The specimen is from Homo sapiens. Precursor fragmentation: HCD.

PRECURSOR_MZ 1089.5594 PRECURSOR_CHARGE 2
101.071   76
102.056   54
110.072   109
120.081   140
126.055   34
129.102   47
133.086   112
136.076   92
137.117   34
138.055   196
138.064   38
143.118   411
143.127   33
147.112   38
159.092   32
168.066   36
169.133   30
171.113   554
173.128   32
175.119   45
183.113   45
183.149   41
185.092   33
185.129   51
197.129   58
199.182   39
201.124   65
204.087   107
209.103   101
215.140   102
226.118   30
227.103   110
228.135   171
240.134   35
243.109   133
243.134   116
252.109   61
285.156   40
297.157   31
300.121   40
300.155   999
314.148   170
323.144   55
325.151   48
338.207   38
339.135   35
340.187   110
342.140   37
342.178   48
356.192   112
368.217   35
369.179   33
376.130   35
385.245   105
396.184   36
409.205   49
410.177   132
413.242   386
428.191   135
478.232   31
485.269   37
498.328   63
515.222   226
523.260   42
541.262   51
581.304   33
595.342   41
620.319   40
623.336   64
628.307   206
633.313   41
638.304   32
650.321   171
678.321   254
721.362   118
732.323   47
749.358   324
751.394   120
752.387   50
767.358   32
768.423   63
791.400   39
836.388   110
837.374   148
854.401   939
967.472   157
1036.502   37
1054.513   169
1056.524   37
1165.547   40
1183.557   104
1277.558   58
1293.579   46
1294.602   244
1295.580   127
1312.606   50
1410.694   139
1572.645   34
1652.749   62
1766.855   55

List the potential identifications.
GIEILNQVQESLPELSNHAS, probability 99%

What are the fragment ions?
101.071	immonium Q
102.056	immonium E
110.072	immonium H
143.118	a2
171.113	b2
173.128	int SL-CO
183.113	int SL-H2O
201.124	int SL
209.103	int HA
215.140	int IE-CO
227.103	int PE
228.135	int LN
243.109	int NQ
243.134	int IE
252.109	int NH
300.155	b3
314.148	y3
323.144	int NHA
340.187	int LPE
342.178	int NQV
356.192	int LNQ
385.245	a4
410.177	y4-H2O
413.242	b4
428.191	y4
515.222	y5
541.262	int PELSN
623.336	b6-NH3
628.307	y6
678.321	int PELSNH
751.394	b7-NH3
768.423	b7
836.388	y8-H2O
837.374	y8-NH3
854.401	y8
967.472	y9
1036.502	y10-H2O
1054.513	y10
1165.547	y11-H2O
1183.557	y11
1294.602	y12-NH3
1410.694	y13